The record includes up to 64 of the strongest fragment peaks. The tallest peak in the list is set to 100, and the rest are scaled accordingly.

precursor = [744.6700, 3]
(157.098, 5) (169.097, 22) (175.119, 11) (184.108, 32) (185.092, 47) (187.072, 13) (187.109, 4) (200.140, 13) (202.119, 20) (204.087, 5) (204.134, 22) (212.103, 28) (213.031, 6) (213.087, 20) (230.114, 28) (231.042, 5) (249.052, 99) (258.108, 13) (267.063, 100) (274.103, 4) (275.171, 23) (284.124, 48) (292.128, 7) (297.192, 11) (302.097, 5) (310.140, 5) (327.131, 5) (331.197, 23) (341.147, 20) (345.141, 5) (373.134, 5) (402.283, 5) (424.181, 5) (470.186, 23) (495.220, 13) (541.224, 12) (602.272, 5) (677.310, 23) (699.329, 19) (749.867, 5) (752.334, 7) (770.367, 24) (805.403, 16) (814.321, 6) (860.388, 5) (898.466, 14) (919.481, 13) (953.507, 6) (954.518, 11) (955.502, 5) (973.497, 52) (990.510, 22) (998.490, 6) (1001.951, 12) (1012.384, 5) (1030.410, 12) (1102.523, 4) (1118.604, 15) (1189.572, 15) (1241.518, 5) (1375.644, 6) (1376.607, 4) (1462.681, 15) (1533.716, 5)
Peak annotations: 187.109 y2-NH3, 202.119 a2, 204.134 y2, 212.103 b2-H2O, 213.087 b2-NH3, 230.114 b2, 258.108 internal GEA, 274.103 internal SGE, 275.171 y3, 284.124 internal PAD, 297.192 internal PAK, 302.097 internal DGE, 310.140 b3-NH3, 341.147 internal PADG, 345.141 internal GEAS, 373.134 internal ADGE, 470.186 internal PADGE, 495.220 b5-H2O, 541.224 internal PADGEA, 602.272 y6-H2O, 677.310 y7, 805.403 y8, 860.388 y18++, 973.497 y10, 1001.951 y21++, 1189.572 y12, 1375.644 y14, 1462.681 y15, 1533.716 y16
First choice: QTPADGEASGESEPAKGSEEAKG [secure]
Mods: none; Molecular formula: C89H142N26O41; Share of listed intensity explained: 44%; Protein: Solute carrier family 12 member 2 (SLC12A2, P55011); Location: 115-137; Neutral mass: 2230.988 Da

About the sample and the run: Organism of origin: Homo sapiens. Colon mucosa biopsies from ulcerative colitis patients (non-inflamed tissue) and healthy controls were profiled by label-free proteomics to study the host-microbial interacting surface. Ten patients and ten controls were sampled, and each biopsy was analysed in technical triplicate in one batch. Recorded for this sample: material: colon mucosa biopsy (sigmoid); clinical group: ulcerative colitis (non-inflamed tissue); method: nanoLC C18, Q Exactive Plus, positive DDA, label-free. MS2 fragmentation method: HCD.